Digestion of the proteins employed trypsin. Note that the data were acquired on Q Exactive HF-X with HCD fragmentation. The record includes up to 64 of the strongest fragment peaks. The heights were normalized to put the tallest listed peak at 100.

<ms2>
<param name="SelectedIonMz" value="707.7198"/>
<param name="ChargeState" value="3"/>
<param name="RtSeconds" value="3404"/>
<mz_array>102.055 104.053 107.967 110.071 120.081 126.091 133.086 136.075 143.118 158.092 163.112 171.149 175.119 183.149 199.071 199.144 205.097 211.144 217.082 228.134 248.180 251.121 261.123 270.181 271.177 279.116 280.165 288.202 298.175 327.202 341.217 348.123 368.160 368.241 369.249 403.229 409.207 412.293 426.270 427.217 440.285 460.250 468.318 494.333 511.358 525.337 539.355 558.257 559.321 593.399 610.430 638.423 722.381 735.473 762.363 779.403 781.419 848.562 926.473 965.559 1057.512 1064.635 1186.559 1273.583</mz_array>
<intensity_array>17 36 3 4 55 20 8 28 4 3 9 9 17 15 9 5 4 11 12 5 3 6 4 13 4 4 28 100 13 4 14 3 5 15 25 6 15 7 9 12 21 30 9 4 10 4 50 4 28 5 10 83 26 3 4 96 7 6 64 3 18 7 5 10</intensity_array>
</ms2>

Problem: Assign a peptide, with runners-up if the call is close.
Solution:
* VVK[+42.0106]GLVPLSEMFGYVGDLR, 98%

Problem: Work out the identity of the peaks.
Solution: 175.119 -> y1 +R | 288.202 -> y2 +L | 403.229 -> y3 +D | 460.250 -> y4 +G | 559.321 -> y5 +V | 280.165 -> y5(2+) | 722.381 -> y6 +Y | 779.403 -> y7 +G | 926.473 -> y8 +F | 1057.512 -> y9 +M | 1186.559 -> y10 +E | 1273.583 -> y11 +S | 199.144 -> b2 +VV | 369.249 -> b3 +K[+42.0106] | 426.270 -> b4 +G | 539.355 -> b5 +L | 270.181 -> b5(2+) | 638.423 -> b6 +V | 735.473 -> b7 +P | 368.241 -> b7(2+) | 848.562 -> b8 +L | 1064.635 -> b10 +SE | 158.092 -> y1-NH3 | 271.177 -> y2-NH3 | 171.149 -> a2 | 511.358 -> a5 | 610.430 -> a6 | 183.149 -> internal PL-CO | 199.071 -> internal SE-H2O | 205.097 -> internal FG | 211.144 -> internal PL | 217.082 -> internal SE | 228.134 -> internal K[+42.0106]G | 251.121 -> internal MF-CO | 279.116 -> internal MF | 298.175 -> internal PLS | 327.202 -> internal VK[+42.0106]G | 341.217 -> internal K[+42.0106]GL | 348.123 -> internal SEM | 368.160 -> internal FGY | 427.217 -> internal PLSE | 440.285 -> internal VK[+42.0106]GL | 558.257 -> internal PLSEM | 102.055 -> imm. E | 104.053 -> imm. M | 120.081 -> imm. F | 126.091 -> imm. K(ac)-NH3 | 136.075 -> imm. Y | 143.118 -> imm. K(ac)

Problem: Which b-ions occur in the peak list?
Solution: b2, b3, b4, b5, b6, b7, b8 and b10.